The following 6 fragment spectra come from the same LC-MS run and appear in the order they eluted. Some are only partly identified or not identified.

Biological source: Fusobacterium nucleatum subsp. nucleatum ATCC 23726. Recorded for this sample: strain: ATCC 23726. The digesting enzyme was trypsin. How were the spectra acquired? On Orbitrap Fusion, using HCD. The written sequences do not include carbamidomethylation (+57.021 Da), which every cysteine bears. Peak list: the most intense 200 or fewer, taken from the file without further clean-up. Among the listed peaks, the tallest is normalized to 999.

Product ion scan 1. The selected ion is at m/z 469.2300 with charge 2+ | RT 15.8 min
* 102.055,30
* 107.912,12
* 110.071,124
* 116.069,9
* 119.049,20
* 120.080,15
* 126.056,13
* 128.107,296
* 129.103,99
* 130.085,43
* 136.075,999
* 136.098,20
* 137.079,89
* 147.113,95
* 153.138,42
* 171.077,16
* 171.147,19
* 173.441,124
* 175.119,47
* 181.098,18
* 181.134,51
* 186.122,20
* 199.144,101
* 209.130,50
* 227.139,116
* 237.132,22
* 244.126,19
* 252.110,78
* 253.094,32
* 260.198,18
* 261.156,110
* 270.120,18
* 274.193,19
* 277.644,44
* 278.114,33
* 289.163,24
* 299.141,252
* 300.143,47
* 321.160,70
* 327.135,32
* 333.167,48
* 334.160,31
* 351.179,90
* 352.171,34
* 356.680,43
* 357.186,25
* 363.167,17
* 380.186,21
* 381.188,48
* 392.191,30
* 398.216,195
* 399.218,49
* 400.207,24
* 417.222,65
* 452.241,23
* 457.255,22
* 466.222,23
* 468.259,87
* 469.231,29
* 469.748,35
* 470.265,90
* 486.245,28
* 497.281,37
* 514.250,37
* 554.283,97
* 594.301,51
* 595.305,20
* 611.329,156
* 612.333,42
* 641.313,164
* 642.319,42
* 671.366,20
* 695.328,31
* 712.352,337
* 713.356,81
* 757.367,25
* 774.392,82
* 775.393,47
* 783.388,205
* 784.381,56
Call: YYNVHNK
P(correct): 0.99
Competing matches: n/a
Explained intensity: 49%; Backbone bonds with an ion: 6 of 6; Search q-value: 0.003; Taxon: Fusobacterium nucleatum
Ions assigned:
136.075,Y immonium
299.141,a2
398.216,y3
611.329,y5
110.071,H immonium
261.156,y2
129.103,y1-H2O
147.113,y1
351.179,int. NVH
137.079,Y immonium isotope
774.392,y6
252.110,int. HN
594.301,y5-NH3
399.218,y3 isotope
381.188,y3-NH3
775.393,y6 isotope
300.143,a2 isotope
130.085,y1-NH3
612.333,y5 isotope
497.281,y4
278.114,int. YN
327.135,b2
469.231,parent++
757.367,y6-NH3
595.305,y5-NH3 isotope
244.126,y2-NH3

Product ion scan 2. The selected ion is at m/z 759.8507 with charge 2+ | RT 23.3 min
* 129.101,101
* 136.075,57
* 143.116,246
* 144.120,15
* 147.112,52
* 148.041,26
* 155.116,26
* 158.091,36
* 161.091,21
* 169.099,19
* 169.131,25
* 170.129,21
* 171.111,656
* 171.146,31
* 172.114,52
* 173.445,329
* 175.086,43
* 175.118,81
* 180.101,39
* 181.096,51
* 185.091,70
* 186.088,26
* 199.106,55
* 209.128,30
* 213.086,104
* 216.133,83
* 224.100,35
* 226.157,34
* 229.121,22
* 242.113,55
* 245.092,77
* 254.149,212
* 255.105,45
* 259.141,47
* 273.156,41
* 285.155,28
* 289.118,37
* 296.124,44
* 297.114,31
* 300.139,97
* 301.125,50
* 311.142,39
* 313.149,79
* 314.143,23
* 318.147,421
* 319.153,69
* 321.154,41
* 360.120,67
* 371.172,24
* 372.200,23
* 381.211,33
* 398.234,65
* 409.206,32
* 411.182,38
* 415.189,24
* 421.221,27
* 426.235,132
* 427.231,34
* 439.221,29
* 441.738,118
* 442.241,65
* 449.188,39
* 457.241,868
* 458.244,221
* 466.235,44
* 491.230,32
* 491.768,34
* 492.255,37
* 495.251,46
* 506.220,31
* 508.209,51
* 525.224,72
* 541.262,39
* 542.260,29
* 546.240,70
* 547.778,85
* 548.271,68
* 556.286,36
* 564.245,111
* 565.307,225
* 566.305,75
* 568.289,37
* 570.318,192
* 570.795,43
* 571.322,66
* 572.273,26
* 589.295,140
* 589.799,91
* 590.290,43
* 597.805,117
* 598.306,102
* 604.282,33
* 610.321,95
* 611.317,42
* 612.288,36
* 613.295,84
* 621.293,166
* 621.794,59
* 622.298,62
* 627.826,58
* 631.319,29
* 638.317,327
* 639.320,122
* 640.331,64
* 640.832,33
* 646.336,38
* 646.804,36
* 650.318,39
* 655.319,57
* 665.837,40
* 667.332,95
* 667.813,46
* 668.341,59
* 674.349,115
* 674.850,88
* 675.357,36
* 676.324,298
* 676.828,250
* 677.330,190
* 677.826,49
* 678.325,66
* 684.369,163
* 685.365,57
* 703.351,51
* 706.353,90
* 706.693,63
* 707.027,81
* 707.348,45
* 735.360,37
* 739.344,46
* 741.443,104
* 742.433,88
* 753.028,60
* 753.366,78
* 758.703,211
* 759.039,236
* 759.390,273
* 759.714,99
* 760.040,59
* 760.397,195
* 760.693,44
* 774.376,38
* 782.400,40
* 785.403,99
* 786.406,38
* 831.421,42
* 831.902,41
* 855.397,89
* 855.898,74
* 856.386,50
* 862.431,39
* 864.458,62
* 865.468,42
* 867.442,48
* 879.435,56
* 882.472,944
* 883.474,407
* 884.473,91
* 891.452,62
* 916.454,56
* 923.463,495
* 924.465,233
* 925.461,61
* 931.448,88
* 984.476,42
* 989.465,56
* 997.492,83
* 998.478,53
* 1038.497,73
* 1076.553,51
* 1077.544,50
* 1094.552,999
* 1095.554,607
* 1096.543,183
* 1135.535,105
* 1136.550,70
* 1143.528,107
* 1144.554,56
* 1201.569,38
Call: none found

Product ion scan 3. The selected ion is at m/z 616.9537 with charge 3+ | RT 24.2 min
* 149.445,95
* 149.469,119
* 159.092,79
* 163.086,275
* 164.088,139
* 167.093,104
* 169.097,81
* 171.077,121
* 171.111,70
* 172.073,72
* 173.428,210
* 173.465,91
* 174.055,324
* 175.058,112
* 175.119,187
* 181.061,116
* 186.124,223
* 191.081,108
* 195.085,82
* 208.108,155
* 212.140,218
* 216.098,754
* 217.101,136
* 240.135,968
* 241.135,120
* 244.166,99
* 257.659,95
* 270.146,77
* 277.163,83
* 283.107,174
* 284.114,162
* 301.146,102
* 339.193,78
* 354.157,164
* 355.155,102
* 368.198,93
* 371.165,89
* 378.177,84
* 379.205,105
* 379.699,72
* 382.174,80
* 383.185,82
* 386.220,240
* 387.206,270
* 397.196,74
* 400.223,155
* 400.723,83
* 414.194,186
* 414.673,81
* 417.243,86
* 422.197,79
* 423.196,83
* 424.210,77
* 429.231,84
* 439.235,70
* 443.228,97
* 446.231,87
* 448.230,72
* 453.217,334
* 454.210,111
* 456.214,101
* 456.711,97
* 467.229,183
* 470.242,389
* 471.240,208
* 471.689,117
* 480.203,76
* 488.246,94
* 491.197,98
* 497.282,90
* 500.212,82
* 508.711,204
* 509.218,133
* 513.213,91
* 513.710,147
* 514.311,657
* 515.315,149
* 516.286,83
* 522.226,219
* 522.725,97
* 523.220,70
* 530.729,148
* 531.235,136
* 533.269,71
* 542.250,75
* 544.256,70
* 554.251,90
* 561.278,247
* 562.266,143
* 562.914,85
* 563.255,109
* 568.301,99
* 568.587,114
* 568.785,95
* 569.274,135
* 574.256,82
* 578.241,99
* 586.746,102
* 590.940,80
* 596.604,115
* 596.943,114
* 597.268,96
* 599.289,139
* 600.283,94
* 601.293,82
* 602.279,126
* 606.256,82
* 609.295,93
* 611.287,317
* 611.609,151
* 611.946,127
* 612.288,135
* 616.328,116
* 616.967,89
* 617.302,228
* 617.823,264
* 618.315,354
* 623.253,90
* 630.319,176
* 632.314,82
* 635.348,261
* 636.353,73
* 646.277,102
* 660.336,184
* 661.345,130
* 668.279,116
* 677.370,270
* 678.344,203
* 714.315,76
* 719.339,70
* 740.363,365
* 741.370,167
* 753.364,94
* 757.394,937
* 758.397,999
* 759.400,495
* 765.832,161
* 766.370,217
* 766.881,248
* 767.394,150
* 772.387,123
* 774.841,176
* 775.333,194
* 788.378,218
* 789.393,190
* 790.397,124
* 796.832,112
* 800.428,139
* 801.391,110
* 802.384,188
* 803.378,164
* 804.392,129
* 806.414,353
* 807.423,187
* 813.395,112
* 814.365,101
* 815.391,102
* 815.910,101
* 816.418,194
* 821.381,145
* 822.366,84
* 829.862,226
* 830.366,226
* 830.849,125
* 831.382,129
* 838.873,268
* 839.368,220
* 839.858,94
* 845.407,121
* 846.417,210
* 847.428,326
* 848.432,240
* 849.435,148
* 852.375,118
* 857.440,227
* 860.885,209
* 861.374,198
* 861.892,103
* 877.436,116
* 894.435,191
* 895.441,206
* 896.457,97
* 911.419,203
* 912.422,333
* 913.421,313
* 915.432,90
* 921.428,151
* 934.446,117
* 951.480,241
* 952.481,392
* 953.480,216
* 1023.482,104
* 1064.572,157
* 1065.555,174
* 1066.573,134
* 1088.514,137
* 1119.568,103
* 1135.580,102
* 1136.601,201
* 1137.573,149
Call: KGDIIFDTDEYPNRK and a calcium ion in place of two protons (+37.947 Da), position not fixed by the fragments
P(correct): 0.90
Competing matches: n/a
Taxon: Fusobacterium nucleatum
Ions assigned:
514.311,y4
806.414,y6
611.287,parent-NH3+++
677.370,y5
186.124,b2
522.226,b9++
860.885,y14++
789.393,y6-NH3
807.423,y6 isotope
660.336,y5-NH3
774.841,y12++
400.223,y3-NH3
921.428,y7
515.315,y4 isotope
513.710,b9-NH3++
661.345,y5-NH3 isotope
790.397,y6-NH3 isotope
852.375,y14-NH3++
668.279,b11++
301.146,b3
586.746,b10++
522.725,b9++ isotope
257.659,y4++
513.213,b9-H2O++
497.282,y4-NH3
574.256,y14+++
169.097,b2-NH3
339.193,y5++

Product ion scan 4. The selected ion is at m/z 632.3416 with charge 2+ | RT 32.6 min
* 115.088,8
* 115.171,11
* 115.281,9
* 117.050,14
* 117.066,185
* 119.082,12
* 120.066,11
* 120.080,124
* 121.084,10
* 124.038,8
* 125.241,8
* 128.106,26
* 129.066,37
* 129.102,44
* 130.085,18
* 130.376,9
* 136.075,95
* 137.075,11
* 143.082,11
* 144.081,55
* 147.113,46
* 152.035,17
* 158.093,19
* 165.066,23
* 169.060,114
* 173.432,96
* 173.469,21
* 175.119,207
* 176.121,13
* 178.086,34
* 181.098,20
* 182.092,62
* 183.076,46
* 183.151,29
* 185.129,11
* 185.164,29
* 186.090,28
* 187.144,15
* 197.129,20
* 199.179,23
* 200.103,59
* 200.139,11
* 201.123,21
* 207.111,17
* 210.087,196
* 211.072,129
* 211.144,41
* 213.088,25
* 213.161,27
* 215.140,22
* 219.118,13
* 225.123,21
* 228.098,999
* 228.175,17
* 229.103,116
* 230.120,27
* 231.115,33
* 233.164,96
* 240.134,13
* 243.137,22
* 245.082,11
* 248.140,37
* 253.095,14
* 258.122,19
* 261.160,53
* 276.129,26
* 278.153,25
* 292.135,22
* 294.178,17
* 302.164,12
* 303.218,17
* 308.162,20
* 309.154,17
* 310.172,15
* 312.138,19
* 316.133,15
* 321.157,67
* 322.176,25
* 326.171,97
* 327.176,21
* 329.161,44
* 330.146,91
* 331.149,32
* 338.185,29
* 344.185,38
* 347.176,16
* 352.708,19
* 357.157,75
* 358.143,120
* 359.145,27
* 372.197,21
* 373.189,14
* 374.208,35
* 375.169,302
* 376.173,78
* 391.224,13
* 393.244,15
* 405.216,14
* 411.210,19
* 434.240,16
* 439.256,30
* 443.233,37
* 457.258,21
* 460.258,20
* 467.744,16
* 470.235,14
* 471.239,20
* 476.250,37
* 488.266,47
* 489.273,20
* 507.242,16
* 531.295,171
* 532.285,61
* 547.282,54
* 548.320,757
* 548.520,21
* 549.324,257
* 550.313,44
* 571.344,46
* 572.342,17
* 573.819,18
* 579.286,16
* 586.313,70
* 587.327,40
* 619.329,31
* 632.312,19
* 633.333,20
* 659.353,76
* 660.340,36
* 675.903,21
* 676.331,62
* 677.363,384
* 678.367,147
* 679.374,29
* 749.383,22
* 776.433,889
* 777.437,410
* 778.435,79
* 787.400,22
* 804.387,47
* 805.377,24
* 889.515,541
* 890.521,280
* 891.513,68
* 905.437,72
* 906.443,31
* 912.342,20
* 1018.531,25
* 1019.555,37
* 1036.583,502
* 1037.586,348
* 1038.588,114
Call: (ac)-GQFIVEPLYR
P(correct): 0.60
Competing matches: other, 0.40
Ions assigned:
228.098,b2
776.433,y6
548.320,y4
889.515,y7
1036.583,y8
777.437,y6 isotope
677.363,y5
1037.586,y8 isotope
375.169,b3
890.521,y7 isotope
549.324,y4 isotope
175.119,y1
210.087,b2-H2O
531.295,y4-NH3
678.367,y5 isotope
211.072,b2-NH3
120.080,F immonium
358.143,b3-NH3
229.103,b2 isotope
1038.588,y8 2nd isotope
326.171,int. VEP
233.164,int. FI-CO
136.075,Y immonium
778.435,y6 2nd isotope
376.173,b3 isotope
659.353,y5-H2O
357.157,b3-H2O
321.157,y2-NH3
200.103,a2
261.160,int. FI
211.144,int. PL
1019.555,y8-NH3
660.340,y5-NH3
374.208,int. PLY
439.256,int. IVEP
185.164,int. IV-CO
183.151,int. PL-CO
679.374,y5 2nd isotope
338.185,y2
359.145,b3-NH3 isotope
213.161,int. IV
327.176,int. VEP isotope
308.162,int. VEP-H2O
489.273,int. FIVE
158.093,y1-NH3
573.819,y9-H2O++
434.240,y3-NH3
176.121,y1 isotope
121.084,F immonium isotope

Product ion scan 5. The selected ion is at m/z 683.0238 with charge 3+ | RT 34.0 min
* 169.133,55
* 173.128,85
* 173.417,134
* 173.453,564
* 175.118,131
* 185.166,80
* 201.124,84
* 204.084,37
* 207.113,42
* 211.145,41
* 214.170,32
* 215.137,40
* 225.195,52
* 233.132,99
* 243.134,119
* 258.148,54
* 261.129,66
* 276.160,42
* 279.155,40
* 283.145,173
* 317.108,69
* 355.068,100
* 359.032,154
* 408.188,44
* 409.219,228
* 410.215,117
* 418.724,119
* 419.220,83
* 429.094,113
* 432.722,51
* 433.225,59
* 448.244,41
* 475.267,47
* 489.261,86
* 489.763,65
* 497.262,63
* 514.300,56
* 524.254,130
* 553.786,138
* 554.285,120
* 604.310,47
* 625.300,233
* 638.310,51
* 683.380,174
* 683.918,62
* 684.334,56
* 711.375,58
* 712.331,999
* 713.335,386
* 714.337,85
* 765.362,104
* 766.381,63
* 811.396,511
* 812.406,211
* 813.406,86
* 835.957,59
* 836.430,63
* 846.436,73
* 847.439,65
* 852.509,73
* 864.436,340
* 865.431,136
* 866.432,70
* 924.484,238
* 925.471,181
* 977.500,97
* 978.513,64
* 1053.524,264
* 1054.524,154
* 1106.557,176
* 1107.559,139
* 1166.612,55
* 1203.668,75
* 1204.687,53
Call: M(ox)IFKDNILELVSTDSFR as its M+3 isotope
P(correct): 0.99
Competing matches: n/a
Explained intensity: 44%; Backbone bonds with an ion: 12 of 16; Taxon: Fusobacterium nucleatum
Ions assigned:
712.331,y6
811.396,y7
713.335,y6 isotope
1053.524,y9
924.484,y8
625.300,y5
409.219,y3
812.406,y7 isotope
1054.524,y9 isotope
175.118,y1
524.254,y4
243.134,int. LE
765.362,b6
233.132,a2
813.406,y7 2nd isotope
714.337,y6 2nd isotope
261.129,b2
1166.612,y10
408.188,b3

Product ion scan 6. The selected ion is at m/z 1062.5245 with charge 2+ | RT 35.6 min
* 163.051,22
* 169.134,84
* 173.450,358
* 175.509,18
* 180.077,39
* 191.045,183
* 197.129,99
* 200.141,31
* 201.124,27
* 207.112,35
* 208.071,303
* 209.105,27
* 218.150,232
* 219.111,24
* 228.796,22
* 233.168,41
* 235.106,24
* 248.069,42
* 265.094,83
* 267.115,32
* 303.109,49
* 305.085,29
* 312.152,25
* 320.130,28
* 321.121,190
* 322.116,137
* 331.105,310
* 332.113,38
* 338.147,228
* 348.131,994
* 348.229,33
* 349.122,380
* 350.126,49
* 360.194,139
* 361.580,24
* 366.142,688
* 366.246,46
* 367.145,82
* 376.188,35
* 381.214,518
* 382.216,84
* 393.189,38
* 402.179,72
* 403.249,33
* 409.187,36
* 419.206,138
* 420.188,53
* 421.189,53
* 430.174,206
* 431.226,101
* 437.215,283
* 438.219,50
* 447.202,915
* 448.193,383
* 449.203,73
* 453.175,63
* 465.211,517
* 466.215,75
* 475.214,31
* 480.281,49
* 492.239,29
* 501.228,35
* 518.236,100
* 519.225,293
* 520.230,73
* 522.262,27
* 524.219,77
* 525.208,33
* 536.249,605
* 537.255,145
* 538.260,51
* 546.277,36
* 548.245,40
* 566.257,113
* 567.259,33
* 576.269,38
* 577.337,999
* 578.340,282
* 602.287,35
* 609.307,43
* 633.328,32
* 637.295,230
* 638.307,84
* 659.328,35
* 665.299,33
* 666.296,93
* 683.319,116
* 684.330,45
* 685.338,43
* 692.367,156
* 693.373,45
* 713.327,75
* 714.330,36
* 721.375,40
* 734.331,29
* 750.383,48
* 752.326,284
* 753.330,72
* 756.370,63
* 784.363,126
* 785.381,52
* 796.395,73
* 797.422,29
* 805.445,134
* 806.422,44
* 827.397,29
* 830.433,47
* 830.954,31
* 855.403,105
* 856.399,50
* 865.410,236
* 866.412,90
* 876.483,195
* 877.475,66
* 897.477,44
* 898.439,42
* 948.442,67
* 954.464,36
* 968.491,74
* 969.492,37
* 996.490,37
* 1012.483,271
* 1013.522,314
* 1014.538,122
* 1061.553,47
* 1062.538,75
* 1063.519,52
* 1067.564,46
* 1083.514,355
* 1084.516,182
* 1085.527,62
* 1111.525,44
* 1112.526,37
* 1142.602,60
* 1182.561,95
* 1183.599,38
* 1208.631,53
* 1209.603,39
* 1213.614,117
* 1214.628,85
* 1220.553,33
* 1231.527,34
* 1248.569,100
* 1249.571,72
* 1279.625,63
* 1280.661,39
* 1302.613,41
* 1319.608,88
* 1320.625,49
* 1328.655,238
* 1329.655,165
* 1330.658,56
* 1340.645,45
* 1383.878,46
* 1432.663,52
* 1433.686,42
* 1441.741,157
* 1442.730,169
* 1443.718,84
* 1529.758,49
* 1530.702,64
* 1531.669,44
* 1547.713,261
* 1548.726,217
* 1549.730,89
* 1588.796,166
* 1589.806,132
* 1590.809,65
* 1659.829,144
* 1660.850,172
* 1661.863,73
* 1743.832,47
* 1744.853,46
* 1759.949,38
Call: no reliable match